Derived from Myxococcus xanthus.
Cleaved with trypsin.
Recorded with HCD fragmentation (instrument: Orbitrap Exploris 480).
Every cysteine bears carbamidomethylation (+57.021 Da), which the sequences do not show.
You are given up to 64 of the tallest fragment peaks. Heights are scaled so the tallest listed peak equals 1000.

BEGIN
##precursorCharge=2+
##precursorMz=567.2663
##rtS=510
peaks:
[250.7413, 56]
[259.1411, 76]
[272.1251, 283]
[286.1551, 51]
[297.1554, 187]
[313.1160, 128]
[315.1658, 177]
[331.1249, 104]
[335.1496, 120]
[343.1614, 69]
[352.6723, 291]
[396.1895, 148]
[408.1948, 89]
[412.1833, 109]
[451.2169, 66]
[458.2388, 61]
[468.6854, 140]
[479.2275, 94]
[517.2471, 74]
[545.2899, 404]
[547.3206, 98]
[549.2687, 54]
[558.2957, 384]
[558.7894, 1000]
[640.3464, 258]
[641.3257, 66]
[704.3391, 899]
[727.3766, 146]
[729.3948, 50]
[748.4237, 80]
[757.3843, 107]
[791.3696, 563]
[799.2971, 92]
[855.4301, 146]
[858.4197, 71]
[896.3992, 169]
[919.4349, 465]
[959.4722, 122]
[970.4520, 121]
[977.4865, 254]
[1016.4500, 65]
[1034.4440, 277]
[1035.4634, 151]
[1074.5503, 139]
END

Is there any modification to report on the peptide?
Yes. Modification list: oxidation on M10.

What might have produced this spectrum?
VDGASPQANM[+15.9949]K
Certainty: 99%
Next best: none

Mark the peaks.
| m/z | ion |
|---|---|
| 272.1251 | b3 |
| 297.1554 | internal-PQA |
| 315.1658 | a4 |
| 331.1249 | internal-DGAS |
| 343.1614 | b4 |
| 352.6723 | y6^2 |
| 396.1895 | y7^2 |
| 408.1948 | y3 |
| 412.1833 | b5-H2O |
| 451.2169 | y9-H2O^2 |
| 479.2275 | y4 |
| 704.3391 | y6 |
| 727.3766 | y7-CH4SO |
| 791.3696 | y7 |
| 855.4301 | y9-CH4SO |
| 919.4349 | y9 |
| 970.4520 | y10-CH4SO |
| 1016.4500 | y10-H2O |
| 1034.4440 | y10 |
Likely co-fragmented peptide: RTAEEAVTTR (2+), giving b4 458.2388, y5 547.3206, b7 757.3843, b9 959.4722, y9 977.4865